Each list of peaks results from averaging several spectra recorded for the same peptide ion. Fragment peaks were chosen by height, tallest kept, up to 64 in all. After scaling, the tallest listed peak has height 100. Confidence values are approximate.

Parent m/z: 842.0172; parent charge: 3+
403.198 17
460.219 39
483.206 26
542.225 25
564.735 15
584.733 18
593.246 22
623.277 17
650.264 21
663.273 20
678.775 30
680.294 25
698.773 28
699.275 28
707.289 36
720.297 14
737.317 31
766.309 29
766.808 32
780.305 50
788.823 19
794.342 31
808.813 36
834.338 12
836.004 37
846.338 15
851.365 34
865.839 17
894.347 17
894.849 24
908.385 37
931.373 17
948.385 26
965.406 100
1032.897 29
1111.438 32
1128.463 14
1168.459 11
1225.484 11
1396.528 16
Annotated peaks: y4+ at 403.20 | y5+ +G at 460.22 | y6+ +Y at 623.28 | y7+ +G at 680.29 | y8+ +G at 737.32 | y9+ +G at 794.34 | y10+ +G at 851.37 | y11+ +G at 908.39 | y12+ +G at 965.41 | y12++ at 483.21 | y13+ +Y at 1128.46 | y13++ at 564.74 | y14++ +G at 593.25 | y16++ +GG at 650.26 | y17++ +G at 678.78 | y18++ +G at 707.29 | y19++ +Y at 788.82 | y24++ at 931.37 | b7+ at 663.27 | b8+ +G at 720.30 | b10+ +GG at 834.34 | b12+ +GG at 948.39 | b13+ +Y at 1111.44 | b14+ +G at 1168.46 | b14++ at 584.73 | b15+ +G at 1225.48 | b18+ +GGG at 1396.53 | b18++ at 698.77 | b19++ +Y at 780.31 | b20++ +G at 808.81 | b22++ +GG at 865.84 | b23++ +G at 894.35 | b26++ +GGY at 1032.90 | precursor-H2O+++ at 836.00 | b18++ isotope at 699.28 | b23++ isotope at 894.85
Peptide call: RDGGGGYGGGGGYGGGGGYGGGGGGYGGGNR (0.99)
Molecular formula: C102H142N38O39 | Calculated mass: 2523.0296 Da | Explained intensity: 91%

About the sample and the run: Biological source: Zea mays. Which fragmentation method? CID.